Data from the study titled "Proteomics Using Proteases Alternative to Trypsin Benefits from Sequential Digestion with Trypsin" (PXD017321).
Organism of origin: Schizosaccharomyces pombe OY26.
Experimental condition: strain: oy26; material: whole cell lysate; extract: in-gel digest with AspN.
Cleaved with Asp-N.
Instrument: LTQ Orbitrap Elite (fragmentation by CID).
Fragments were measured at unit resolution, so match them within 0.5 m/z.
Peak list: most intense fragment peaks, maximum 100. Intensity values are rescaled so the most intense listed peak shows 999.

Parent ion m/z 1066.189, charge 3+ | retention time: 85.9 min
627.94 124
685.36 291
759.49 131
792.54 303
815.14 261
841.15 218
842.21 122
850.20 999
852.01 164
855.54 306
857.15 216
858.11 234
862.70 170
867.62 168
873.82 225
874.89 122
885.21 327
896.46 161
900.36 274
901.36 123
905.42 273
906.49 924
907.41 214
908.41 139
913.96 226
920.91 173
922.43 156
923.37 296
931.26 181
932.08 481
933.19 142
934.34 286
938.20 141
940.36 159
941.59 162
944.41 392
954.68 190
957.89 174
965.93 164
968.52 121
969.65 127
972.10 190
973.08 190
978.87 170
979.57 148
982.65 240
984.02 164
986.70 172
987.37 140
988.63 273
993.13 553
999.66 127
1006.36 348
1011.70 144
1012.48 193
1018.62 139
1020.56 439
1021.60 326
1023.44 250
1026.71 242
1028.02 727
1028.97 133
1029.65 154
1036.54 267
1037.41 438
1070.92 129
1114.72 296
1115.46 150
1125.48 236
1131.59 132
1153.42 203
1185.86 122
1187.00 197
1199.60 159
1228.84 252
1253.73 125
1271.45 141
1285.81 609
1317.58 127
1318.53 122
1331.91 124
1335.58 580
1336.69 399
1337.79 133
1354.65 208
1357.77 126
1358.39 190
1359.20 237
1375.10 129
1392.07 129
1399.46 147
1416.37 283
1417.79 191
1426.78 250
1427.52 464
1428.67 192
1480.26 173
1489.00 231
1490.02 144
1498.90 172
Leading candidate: DTKGPEIRTGLTVGGTDYPISSGHEM(+15.99)IFTT - 90%
Elemental formula: C138H218N36O49S
Calculated monoisotopic mass: 3195.5394 Da
Intensity explained: 22%
Bonds covered: 9 of 29
Neutral mass: 3195.545 Da
Residues whose order the peaks leave open: D1-K3, G4-I7, R8-G15, P19-I20, S21-M26, I27-F28
Annotation: y10 (1125.48), y12 (1335.58), y15++ (858.11), y23++ (1228.84), y27++ (1426.78), b16++ (792.54), b17++ (850.20), b20++ (1036.54), b26+++ (906.49), b28++ (1489.00), b28+++ (993.13), y12 iso1 (1336.69)